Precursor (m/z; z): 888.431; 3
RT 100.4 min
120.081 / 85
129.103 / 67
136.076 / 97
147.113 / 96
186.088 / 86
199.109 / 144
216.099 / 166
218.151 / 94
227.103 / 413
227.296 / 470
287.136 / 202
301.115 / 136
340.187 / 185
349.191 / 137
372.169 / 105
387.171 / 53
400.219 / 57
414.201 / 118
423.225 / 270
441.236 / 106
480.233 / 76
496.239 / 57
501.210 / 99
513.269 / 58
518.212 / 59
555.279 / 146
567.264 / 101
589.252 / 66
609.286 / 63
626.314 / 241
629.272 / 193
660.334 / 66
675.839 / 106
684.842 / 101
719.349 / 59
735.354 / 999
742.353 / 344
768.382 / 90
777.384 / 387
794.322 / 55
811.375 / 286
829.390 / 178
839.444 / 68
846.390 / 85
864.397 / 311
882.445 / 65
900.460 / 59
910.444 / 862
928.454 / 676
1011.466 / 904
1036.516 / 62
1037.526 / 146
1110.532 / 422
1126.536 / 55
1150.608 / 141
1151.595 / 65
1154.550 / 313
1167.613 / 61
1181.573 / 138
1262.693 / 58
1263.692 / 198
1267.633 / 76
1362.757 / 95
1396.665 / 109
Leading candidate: AYHEQLSVPEITNAVFEPASMMAK
Probability correct: 0.99
Calculated mass: 2662.2771 Da | Explained intensity: 80% | Measured neutral mass: 2662.271 Da
Fragment annotation:
m/z 120.081: immonium F
m/z 129.103: y1-H2O
m/z 136.076: immonium Y
m/z 147.113: y1
m/z 186.088: int(NA)
m/z 199.109: int(PE-CO)
m/z 216.099: int(TN)
m/z 218.151: y2
m/z 227.103: int(PE)
m/z 287.136: int(TNA)
m/z 340.187: int(PEI)
m/z 349.191: y3
m/z 372.169: b3
m/z 387.171: int(PASM)
m/z 400.219: int(ITNA)
m/z 441.236: int(PEIT)
m/z 480.233: y4
m/z 501.210: b4
m/z 518.212: int(PASMM)
m/z 555.279: int(PEITN)
m/z 567.264: y5
m/z 589.252: int(PASMMA)
m/z 626.314: int(PEITNA)
m/z 629.272: b5
m/z 675.839: b12-H2O^2+
m/z 684.842: b12^2+
m/z 735.354: y7
m/z 742.353: b6
m/z 768.382: b14-H2O^2+
m/z 777.384: b14^2+
m/z 811.375: b7-H2O
m/z 829.390: b7
m/z 846.390: y8-H2O
m/z 864.397: y8
m/z 900.460: b16^2+
m/z 910.444: b8-H2O
m/z 928.454: b8
m/z 1011.466: y9
m/z 1110.532: y10
m/z 1154.550: b10
m/z 1181.573: y11
m/z 1267.633: b11
m/z 1396.665: y13

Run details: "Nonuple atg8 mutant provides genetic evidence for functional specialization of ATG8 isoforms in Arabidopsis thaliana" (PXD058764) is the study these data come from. The sample was prepared from Arabidopsis thaliana. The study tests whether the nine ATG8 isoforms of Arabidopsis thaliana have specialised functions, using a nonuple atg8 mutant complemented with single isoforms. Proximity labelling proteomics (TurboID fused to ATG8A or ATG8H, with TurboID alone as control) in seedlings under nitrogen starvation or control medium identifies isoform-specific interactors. Sample details: strain: Col-0; material: seedlings, 7-day-old; extract: streptavidin pull-down of biotinylated proteins, on-bead trypsin digest. Proteins were subjected to digestion with trypsin. Tandem mass spectra were obtained on Orbitrap Exploris 480 by means of HCD fragmentation.